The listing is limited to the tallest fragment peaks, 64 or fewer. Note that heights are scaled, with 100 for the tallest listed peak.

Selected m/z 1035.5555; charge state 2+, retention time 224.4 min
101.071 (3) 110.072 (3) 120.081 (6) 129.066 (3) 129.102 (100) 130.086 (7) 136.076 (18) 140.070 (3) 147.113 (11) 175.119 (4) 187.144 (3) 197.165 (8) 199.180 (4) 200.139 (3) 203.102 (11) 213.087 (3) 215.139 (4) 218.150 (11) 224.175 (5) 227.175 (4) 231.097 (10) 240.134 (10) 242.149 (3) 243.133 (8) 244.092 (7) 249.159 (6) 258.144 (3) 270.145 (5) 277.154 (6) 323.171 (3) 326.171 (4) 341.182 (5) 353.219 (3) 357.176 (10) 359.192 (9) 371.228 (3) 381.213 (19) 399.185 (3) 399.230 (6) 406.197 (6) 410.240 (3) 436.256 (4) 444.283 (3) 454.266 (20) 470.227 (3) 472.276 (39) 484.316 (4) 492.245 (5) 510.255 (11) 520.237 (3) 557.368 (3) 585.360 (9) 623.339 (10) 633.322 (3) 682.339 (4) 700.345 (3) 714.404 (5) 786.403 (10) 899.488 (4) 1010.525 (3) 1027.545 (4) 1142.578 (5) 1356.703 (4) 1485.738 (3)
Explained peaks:
y1 +K 147.113
y2 +A 218.150
y3 +Y 381.213
y4 +E 510.255
y5 +L 623.339
y6 +Y 786.403
y7 +L 899.488
y8 +Q 1027.545
y9 +D 1142.578
y11 +TI 1356.703
y12 +E 1485.738
b2 +TE 231.097
b3 +K 359.192
b4 +L 472.276
b5 +L 585.360
b6 +E 714.404
y1-H2O 129.102
y1-NH3 130.086
y2-H2O 200.139
y4-H2O 492.245
y8-NH3 1010.525
b2-H2O 213.087
b3-H2O 341.182
b4-H2O 454.266
a2 203.102
a4 444.283
a5 557.368
int TI-CO 187.144
int LL-CO 199.180
int TI 215.139
int LL 227.175
int EK-H2O 240.134
int QL 242.149
int LE 243.133
int DQ 244.092
int LY-CO 249.159
int EK 258.144
int LY 277.154
int EKL-H2O 353.219
int IDQ 357.176
int EKL 371.228
int YLE 406.197
int EKLL 484.316
int DQLY 520.237
imm(Q) 101.071
imm(Y) 136.076
Matches:
* TEKLLETIDQLYLEYAK, firm, 99%
Molecular formula: C95H152N20O31 | Monoisotopic mass: 2069.0932 Da | Precursor mass error: +1.5 ppm | Matched intensity: 86% | Source protein: Alpha-actinin-1 (ACTN1, P12814) | Protein positions: 500-516 | Neutral mass: 2069.096 Da | Order taken from the database: T1-E2, T7-I8

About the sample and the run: Derived from Homo sapiens. Recorded for this sample: material: primary fibroblasts; treatment: untreated control; extract: nuclear protein fraction; method: LC-MS/MS Q Exactive, data-dependent, label-free. Protease used: trypsin. MS2 fragmentation method: HCD.